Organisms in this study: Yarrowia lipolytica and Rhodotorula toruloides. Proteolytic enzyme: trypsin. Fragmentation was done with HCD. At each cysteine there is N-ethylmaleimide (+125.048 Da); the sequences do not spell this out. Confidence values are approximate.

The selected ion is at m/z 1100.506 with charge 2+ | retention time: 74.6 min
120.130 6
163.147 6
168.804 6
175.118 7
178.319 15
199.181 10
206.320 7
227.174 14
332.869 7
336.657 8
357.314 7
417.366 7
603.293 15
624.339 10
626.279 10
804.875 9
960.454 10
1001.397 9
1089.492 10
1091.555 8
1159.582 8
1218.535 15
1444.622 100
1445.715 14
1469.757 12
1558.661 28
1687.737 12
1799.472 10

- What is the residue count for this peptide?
  Residues: 18.

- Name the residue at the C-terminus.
  Arginine, i.e. R.

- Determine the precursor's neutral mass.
  In daltons, 2198.997, from (m/z − 1.00728) × 2.

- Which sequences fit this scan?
  LLANTENPEEEDIESLCR
Posterior probability: 99%

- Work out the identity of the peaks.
  175.118  y1
603.293  y4
960.454  y7
1089.492  y8
1218.535  y9
1444.622  y11
1558.661  y12
1687.737  y13
227.174  b2
624.339  b6-H2O
199.181  a2

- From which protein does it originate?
  RHTO0S14e01486g1_1 (RHTO0S_14e01486g, A0A061BBG3, Rhodotorula toruloides), residues 1368 to 1385 (not unique: other genes encoding it, 3).

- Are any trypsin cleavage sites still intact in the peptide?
  No missed sites.

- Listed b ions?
  b2.

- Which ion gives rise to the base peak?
  You are looking at y11 at m/z 1444.622, which corresponds to the last 11 residues (PEEEDIESLCR), charge 1+.